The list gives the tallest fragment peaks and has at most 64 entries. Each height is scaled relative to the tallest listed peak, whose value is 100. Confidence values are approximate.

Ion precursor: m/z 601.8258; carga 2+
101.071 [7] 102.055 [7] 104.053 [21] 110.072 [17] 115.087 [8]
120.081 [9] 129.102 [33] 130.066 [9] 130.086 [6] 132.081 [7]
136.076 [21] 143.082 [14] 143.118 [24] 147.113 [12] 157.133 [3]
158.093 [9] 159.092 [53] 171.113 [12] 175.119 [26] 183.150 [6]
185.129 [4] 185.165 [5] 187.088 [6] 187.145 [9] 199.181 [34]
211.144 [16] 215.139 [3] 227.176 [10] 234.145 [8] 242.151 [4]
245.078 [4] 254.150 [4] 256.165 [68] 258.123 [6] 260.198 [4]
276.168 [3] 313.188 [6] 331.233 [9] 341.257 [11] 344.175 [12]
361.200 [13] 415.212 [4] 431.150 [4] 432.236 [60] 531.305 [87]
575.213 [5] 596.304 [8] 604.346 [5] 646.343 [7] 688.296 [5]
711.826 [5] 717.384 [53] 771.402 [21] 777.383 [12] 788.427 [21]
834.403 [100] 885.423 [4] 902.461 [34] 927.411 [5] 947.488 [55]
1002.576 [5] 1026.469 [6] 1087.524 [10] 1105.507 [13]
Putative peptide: AAILGMDAEALK
Chance of being right: 0.99
Mods: none; Chemical formula: C52H91N13O17S; Theoretical neutral mass: 1201.6377 Da; Mass error: -0.5 ppm; Taxon: Bacillus subtilis; Precursor neutral mass: 1201.637 Da; Specificity: one end was not made by the enzyme
Peak annotations: 102.06 imm(E) | 104.05 imm(M) | 115.09 a2 | 129.10 y1-H2O | 130.09 y1-NH3 | 143.08 b2 | 147.11 y1 | 256.17 b3 | 260.20 y2 | 331.23 y3 | 646.34 y6 | 777.38 y7 | 834.40 y8 | 947.49 y9

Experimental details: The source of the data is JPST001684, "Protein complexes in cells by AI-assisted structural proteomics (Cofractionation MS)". Origin (species): Bacillus subtilis subsp. subtilis str. 168. Experimental condition: strain: 168. Proteolysis: trypsin. Instrument = Q Exactive.